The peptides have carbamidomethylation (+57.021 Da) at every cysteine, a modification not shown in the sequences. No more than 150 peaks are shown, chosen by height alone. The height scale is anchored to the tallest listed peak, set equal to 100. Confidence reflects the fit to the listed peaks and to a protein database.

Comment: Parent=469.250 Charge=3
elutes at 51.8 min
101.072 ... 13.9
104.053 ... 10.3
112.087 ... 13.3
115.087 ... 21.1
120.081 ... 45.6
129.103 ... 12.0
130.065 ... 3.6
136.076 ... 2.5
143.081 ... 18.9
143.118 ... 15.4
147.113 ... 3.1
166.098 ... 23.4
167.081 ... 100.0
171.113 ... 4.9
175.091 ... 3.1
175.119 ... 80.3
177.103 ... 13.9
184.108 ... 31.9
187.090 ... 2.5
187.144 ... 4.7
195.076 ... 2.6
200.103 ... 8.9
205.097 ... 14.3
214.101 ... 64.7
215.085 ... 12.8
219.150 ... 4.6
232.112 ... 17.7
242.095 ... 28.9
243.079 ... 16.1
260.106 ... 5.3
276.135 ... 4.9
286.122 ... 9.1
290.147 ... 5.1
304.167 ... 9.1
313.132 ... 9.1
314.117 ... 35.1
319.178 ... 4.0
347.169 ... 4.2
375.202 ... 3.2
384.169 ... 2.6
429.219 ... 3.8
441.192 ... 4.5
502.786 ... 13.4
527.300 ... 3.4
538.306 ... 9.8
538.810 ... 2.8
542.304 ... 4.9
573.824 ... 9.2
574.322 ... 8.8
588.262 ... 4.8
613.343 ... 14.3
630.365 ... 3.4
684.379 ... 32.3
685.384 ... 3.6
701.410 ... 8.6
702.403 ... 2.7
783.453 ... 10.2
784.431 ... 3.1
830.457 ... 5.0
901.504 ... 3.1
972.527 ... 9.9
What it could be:
1) QMAAGFVAALRDR - 0.99
Mods: none
Chemical formula: C60H100N20O17S
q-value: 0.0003
Peaks accounted for: y1+ at 175.119, imm(F) at 120.081, b3-NH3+ at 314.117, y6-NH3+ at 684.379, b2-H2O+ at 242.095, int AA-CO at 115.087, int AA at 143.081, a2+ at 232.112, b2-NH3+ at 243.079, int VA-CO at 143.118, y5-NH3+ at 613.343, int GF at 205.097, int GF-CO at 177.103, a1+ at 101.072, y9++ at 502.786, imm(R-NH3) at 112.087, imm(M) at 104.053, y7-NH3+ at 783.453, y10++ at 538.306, y11++ at 573.824, b3-H2O+ at 313.132, int GFV at 304.167, int AAG at 200.103, y11++ M+1 at 574.322, y6+ at 701.410, b2+ at 260.106, y2+ at 290.147, y4-NH3+ at 542.304, int AGF at 276.135, int VA at 171.113, b6-H2O+ at 588.262, b5-H2O+ at 441.192, int AAGF at 347.169, y3-NH3+ at 429.219, y6-NH3+ M+1 at 685.384, y5+ at 630.365, int AGFV at 375.202, y10++ M+1 at 538.810, b4-H2O+ at 384.169

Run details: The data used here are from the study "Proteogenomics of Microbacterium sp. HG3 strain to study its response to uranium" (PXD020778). Organism of origin: Microbacterium sp. The proteins were cleaved with trypsin. Note that the instrument was Q Exactive HF.